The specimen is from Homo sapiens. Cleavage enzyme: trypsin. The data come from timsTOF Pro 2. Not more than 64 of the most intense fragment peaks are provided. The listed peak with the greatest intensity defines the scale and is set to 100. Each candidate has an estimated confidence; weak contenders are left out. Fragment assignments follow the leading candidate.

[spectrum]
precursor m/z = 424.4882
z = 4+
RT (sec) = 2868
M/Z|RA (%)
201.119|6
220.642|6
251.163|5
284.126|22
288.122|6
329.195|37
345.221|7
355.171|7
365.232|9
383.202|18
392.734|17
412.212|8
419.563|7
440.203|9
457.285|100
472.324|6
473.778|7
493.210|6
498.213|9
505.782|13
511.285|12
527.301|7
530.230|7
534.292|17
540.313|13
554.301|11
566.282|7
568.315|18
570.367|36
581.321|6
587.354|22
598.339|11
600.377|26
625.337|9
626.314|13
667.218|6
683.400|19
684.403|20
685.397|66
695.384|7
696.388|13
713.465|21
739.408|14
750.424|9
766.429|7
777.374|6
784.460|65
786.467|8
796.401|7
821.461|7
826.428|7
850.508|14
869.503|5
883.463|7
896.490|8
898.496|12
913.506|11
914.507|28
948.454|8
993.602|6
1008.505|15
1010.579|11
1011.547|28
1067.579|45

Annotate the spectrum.
329.195: y3 +GPR, 457.285: y4 +K, 570.367: y5 +L, 784.460: y7 +VD, 392.734: y7++, 913.506: y8 +E, 1067.579: y10 +GP, 534.292: y10++, 598.339: y11++ +K, 685.397: b7, 505.782: b10++ +PEV, 896.490: y8-NH3, 696.388: y13-H2O++, 383.202: b8-NH3++, 201.119: a2

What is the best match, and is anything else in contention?
VEGTLKGPEVDLKGPR
Certainty: secure, 99%

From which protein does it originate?
Neuroblast differentiation-associated protein AHNAK (AHNAK, Q09666), residues 4874 to 4889.

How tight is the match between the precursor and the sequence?
The calculated m/z is 424.4913, so the error is -7.4 ppm.

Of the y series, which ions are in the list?
y3, y4, y5, y7, y8, y10 and y11.